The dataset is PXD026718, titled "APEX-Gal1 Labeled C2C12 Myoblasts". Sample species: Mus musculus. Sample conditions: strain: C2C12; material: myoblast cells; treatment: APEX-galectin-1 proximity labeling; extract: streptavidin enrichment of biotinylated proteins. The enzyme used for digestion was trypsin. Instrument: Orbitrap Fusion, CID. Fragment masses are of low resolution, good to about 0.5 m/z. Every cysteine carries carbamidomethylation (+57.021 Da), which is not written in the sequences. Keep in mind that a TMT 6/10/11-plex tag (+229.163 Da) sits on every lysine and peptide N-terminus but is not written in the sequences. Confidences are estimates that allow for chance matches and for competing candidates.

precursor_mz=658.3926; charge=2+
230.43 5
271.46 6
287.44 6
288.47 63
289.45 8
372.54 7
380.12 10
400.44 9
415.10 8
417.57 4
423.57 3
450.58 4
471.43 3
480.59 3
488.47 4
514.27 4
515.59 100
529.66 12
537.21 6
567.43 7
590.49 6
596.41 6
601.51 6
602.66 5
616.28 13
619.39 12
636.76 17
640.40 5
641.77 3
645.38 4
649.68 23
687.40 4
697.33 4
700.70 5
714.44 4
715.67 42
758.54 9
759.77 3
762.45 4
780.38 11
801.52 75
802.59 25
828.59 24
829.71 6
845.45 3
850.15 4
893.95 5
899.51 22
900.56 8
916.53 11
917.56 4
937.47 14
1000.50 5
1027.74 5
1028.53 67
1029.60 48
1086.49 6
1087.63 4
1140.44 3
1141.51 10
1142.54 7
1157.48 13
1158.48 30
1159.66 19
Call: unassigned